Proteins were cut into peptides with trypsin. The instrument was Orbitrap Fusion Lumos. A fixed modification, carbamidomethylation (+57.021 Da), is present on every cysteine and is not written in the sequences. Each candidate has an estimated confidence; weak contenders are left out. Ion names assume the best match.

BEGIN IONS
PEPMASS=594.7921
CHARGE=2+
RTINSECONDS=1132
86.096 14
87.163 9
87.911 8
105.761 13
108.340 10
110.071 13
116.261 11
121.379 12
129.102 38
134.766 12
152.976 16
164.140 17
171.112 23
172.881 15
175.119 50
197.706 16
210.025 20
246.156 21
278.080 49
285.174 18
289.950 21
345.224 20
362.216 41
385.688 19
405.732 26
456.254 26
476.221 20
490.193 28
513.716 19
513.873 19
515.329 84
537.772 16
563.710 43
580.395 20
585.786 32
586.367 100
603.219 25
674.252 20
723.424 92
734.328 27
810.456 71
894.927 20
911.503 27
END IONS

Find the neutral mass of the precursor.
1187.570 Da, the result of (m/z minus 1.00728) times 2.

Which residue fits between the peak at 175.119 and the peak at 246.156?
The two peaks differ by 71.037; this matches alanine (A), residue mass 71.037.

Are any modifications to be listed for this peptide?
Reportable modification: yes; dioxidation on M3.

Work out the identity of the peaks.
y(1) 175.119
y(2) 246.156
y(3) 345.224
y(5) 515.329
y(6) 586.367
y(7) 723.424
y(7)++ 362.216
y(8) 810.456
y(8)++ 405.732
y(9) 911.503
y(9)++ 456.254
y(10)++ 537.772
b(3) 278.080
b(6) 603.219
b(7) 674.252
y(6)-NH3++ 285.174
parent-H2O++ 585.786
internal AV 171.112
imm(H) 110.071

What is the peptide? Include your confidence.
  GGM(+31.99)TSHAAVVAR [fairly confident]